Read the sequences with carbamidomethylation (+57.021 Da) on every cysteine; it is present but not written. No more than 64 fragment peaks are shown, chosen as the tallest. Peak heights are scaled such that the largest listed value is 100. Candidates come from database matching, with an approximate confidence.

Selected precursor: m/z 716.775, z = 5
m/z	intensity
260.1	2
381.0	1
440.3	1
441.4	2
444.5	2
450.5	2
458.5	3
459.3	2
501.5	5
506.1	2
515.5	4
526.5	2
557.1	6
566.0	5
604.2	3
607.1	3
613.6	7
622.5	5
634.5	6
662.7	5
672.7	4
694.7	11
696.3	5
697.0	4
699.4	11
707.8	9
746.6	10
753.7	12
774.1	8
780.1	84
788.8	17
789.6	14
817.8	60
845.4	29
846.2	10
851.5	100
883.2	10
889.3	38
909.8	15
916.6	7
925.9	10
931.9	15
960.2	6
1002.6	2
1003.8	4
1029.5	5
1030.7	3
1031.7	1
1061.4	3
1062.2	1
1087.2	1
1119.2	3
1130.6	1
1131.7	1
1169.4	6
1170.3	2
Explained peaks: 672.7 (y5), 931.9 (y8), 753.7 (y13^2), 909.8 (y17^2), 607.1 (y17^3), 960.2 (y18^2), 1003.8 (y19^2), 1061.4 (y20^2), 1169.4 (y22^2), 780.1 (y22^3), 817.8 (y23^3), 851.5 (y24^3), 889.3 (y25^3), 788.8 (b7), 916.6 (b8), 515.5 (b9^2), 566.0 (b10^2), 883.2 (y25-H2O^3), 458.5 (b4-H2O)
Peptide call: MKDTQLAQITLTDDSTGAIANPIHLSTAYKHPK, probability 99%
Chemical formula: C156H255N43O51S
Explained intensity: 67%
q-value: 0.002
Observed mass: 3578.839 Da

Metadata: Material from Staphylococcus aureus subsp. aureus str. Newman was analysed. Experimental condition: strain: Newman; material: cells; medium: chemically defined medium without methionine; treatment: methionine addition after methionine deprivation; dose: 10 mM methionine. Enzyme used for proteolysis: trypsin. MS2 resolution: low (0.5 m/z tolerance).